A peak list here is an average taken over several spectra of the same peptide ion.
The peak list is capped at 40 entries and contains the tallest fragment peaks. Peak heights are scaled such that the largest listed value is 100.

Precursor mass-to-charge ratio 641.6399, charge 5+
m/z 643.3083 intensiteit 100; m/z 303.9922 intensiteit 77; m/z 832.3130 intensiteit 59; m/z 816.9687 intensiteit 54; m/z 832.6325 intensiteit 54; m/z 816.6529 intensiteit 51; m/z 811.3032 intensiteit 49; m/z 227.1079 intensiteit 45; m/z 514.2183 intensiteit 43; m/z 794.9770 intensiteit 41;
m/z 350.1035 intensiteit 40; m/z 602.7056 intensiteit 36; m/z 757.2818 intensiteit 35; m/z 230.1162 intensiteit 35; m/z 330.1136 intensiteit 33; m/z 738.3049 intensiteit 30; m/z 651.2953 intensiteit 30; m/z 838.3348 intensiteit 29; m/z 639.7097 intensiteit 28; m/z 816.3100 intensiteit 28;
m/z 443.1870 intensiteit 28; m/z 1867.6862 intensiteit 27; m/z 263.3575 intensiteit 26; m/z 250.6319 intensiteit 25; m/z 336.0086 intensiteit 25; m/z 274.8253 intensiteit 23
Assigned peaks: 832.31 y23^3, 227.11 y2, 514.22 y5, 350.10 b3, 602.71 y11^2, 738.30 y7, 651.30 y6, 443.19 y4
Candidates:
1. SM(ox)DMTQPEGEHSAHEGMEGM(ox)DM(ox)SHAESAH [45%]
2. SMDM(ox)TQPEGEHSAHEGMEGM(ox)DM(ox)SHAESAH [10%]
3. SM(ox)DMTQPEGEHSAHEGM(ox)EGM(ox)DMSHAESAH [10%]
4. SMDMTQPEGEHSAHEGM(ox)EGM(ox)DM(ox)SHAESAH [10%]
Positional isomers that this scan does not fully resolve.

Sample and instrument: Sample source (organism): Escherichia coli. Fragmentation method: HCD.